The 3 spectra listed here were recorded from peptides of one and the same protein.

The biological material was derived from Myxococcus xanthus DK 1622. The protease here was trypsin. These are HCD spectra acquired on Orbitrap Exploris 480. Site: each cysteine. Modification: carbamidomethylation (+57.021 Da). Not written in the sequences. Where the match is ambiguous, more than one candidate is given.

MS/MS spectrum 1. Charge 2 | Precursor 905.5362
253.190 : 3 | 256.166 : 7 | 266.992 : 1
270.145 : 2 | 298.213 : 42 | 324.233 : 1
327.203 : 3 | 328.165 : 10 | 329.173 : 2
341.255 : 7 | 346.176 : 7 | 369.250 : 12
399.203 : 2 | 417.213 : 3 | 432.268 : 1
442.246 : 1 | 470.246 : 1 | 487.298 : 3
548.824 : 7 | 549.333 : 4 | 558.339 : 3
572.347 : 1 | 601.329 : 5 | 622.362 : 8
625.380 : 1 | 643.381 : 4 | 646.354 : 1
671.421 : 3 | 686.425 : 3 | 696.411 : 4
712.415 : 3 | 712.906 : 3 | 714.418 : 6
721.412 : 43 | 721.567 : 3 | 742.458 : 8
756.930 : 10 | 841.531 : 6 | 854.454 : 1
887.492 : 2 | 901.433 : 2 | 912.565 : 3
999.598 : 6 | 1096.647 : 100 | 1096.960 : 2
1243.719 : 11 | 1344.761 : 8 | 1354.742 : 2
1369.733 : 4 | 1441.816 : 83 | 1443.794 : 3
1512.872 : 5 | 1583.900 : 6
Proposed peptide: LLAAPTFPSAVALAQLAR
How sure: secure, 99%
What each peak is:
253.190 : 3 = unknown | 256.166 : 7 = internal LAA | 266.992 : 1 = unknown
270.145 : 2 = internal APT | 298.213 : 42 = b3 | 324.233 : 1 = unknown
327.203 : 3 = unknown | 328.165 : 10 = internal PTF-H2O | 329.173 : 2 = unknown
341.255 : 7 = a4 | 346.176 : 7 = internal PTF | 369.250 : 12 = b4
399.203 : 2 = unknown | 417.213 : 3 = internal APTF | 432.268 : 1 = unknown
442.246 : 1 = unknown | 470.246 : 1 = unknown | 487.298 : 3 = y4
548.824 : 7 = y11²⁺ | 549.333 : 4 = unknown | 558.339 : 3 = y5
572.347 : 1 = unknown | 601.329 : 5 = unknown | 622.362 : 8 = y12²⁺
625.380 : 1 = unknown | 643.381 : 4 = unknown | 646.354 : 1 = unknown
671.421 : 3 = y6 | 686.425 : 3 = a7 | 696.411 : 4 = b7-H2O
712.415 : 3 = unknown | 712.906 : 3 = y14-NH3²⁺ | 714.418 : 6 = b7
721.412 : 43 = y14²⁺ | 721.567 : 3 = unknown | 742.458 : 8 = y7
756.930 : 10 = y15²⁺ | 841.531 : 6 = y8 | 854.454 : 1 = unknown
887.492 : 2 = unknown | 901.433 : 2 = unknown | 912.565 : 3 = y9
999.598 : 6 = y10 | 1096.647 : 100 = y11 | 1096.960 : 2 = unknown
1243.719 : 11 = y12 | 1344.761 : 8 = y13 | 1354.742 : 2 = unknown
1369.733 : 4 = unknown | 1441.816 : 83 = y14 | 1443.794 : 3 = unknown
1512.872 : 5 = unknown | 1583.900 : 6 = y16

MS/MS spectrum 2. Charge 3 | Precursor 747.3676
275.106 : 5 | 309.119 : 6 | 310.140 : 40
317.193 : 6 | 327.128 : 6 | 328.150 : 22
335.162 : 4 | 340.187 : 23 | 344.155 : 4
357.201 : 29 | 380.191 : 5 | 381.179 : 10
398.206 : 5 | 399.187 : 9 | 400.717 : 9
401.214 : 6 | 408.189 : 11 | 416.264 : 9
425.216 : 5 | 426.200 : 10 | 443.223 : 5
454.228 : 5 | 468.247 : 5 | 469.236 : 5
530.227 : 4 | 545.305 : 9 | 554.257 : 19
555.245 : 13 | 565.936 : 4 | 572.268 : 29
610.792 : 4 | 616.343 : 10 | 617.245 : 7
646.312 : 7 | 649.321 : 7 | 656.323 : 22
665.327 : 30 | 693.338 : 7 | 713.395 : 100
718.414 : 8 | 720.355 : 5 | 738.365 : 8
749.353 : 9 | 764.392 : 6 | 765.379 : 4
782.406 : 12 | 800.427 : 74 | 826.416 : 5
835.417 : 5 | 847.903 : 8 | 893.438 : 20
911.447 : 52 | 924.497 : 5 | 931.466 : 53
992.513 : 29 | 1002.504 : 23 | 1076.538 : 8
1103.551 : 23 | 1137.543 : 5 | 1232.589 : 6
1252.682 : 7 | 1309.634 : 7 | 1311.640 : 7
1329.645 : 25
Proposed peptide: QGGTVEPLEPETAMSPAEVAAR
How sure: secure, 99%
What each peak is:
275.106 : 5 = unknown | 309.119 : 6 = unknown | 310.140 : 40 = internal PET-H2O
317.193 : 6 = y3 | 327.128 : 6 = b4-NH3 | 328.150 : 22 = internal PET
335.162 : 4 = unknown | 340.187 : 23 = internal EPL | 344.155 : 4 = b4
357.201 : 29 = y7²⁺ | 380.191 : 5 = unknown | 381.179 : 10 = unknown
398.206 : 5 = unknown | 399.187 : 9 = internal PETA | 400.717 : 9 = y8²⁺
401.214 : 6 = unknown | 408.189 : 11 = unknown | 416.264 : 9 = y4
425.216 : 5 = b5-H2O | 426.200 : 10 = b5-NH3 | 443.223 : 5 = b5
454.228 : 5 = unknown | 468.247 : 5 = internal PAEVA | 469.236 : 5 = unknown
530.227 : 4 = internal PETAM | 545.305 : 9 = y5 | 554.257 : 19 = b6-H2O
555.245 : 13 = b6-NH3 | 565.936 : 4 = unknown | 572.268 : 29 = b6
610.792 : 4 = unknown | 616.343 : 10 = y6 | 617.245 : 7 = unknown
646.312 : 7 = unknown | 649.321 : 7 = unknown | 656.323 : 22 = y13-H2O²⁺
665.327 : 30 = y13²⁺ | 693.338 : 7 = unknown | 713.395 : 100 = y7
718.414 : 8 = unknown | 720.355 : 5 = unknown | 738.365 : 8 = unknown
749.353 : 9 = unknown | 764.392 : 6 = b8-H2O | 765.379 : 4 = b8-NH3
782.406 : 12 = b8 | 800.427 : 74 = y8 | 826.416 : 5 = unknown
835.417 : 5 = unknown | 847.903 : 8 = unknown | 893.438 : 20 = b9-H2O
911.447 : 52 = b9 | 924.497 : 5 = unknown | 931.466 : 53 = y9
992.513 : 29 = unknown | 1002.504 : 23 = y10 | 1076.538 : 8 = unknown
1103.551 : 23 = y11 | 1137.543 : 5 = b11 | 1232.589 : 6 = y12
1252.682 : 7 = unknown | 1309.634 : 7 = b13 | 1311.640 : 7 = y13-H2O
1329.645 : 25 = y13

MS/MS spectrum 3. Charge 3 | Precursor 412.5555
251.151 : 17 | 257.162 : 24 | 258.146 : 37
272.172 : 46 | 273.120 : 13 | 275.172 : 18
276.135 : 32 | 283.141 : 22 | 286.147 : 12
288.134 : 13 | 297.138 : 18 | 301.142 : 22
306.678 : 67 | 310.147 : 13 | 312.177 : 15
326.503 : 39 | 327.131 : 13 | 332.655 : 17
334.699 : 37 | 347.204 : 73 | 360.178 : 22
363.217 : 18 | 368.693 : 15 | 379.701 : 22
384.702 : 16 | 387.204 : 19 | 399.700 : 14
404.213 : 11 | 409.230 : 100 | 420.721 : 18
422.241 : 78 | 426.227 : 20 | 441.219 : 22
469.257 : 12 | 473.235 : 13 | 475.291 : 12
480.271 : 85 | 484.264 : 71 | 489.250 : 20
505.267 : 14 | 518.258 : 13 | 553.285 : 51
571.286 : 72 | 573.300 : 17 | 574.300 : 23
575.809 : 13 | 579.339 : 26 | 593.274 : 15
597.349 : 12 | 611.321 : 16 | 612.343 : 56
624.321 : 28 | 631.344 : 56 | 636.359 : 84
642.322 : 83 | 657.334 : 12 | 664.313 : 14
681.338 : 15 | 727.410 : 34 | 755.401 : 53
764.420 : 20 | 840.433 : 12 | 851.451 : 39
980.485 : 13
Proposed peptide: AALESQGVAPHR
How sure: secure, 99%
What each peak is:
251.151 : 17 = unknown | 257.162 : 24 = unknown | 258.146 : 37 = unknown
272.172 : 46 = unknown | 273.120 : 13 = internal SQG | 275.172 : 18 = unknown
276.135 : 32 = unknown | 283.141 : 22 = unknown | 286.147 : 12 = unknown
288.134 : 13 = unknown | 297.138 : 18 = unknown | 301.142 : 22 = unknown
306.678 : 67 = unknown | 310.147 : 13 = unknown | 312.177 : 15 = y2
326.503 : 39 = unknown | 327.131 : 13 = unknown | 332.655 : 17 = unknown
334.699 : 37 = unknown | 347.204 : 73 = unknown | 360.178 : 22 = unknown
363.217 : 18 = unknown | 368.693 : 15 = unknown | 379.701 : 22 = unknown
384.702 : 16 = unknown | 387.204 : 19 = unknown | 399.700 : 14 = unknown
404.213 : 11 = unknown | 409.230 : 100 = y3 | 420.721 : 18 = unknown
422.241 : 78 = unknown | 426.227 : 20 = y8²⁺ | 441.219 : 22 = unknown
469.257 : 12 = unknown | 473.235 : 13 = unknown | 475.291 : 12 = unknown
480.271 : 85 = y4 | 484.264 : 71 = unknown | 489.250 : 20 = unknown
505.267 : 14 = unknown | 518.258 : 13 = unknown | 553.285 : 51 = unknown
571.286 : 72 = unknown | 573.300 : 17 = unknown | 574.300 : 23 = y11-NH3²⁺
575.809 : 13 = unknown | 579.339 : 26 = y5 | 593.274 : 15 = unknown
597.349 : 12 = unknown | 611.321 : 16 = unknown | 612.343 : 56 = unknown
624.321 : 28 = unknown | 631.344 : 56 = unknown | 636.359 : 84 = y6
642.322 : 83 = unknown | 657.334 : 12 = unknown | 664.313 : 14 = unknown
681.338 : 15 = unknown | 727.410 : 34 = unknown | 755.401 : 53 = unknown
764.420 : 20 = y7 | 840.433 : 12 = unknown | 851.451 : 39 = y8
980.485 : 13 = y9

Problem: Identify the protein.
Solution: Peptidase family M22, nonpeptidase-like protein (MXAN_2559, Q1D995).

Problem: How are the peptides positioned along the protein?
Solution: QGGTVEPLEPETAMSPAEVAAR (142-163), AALESQGVAPHR (182-193), LLAAPTFPSAVALAQLAR (194-211).

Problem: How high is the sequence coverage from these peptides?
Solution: 52 of 255 residues covered (20%).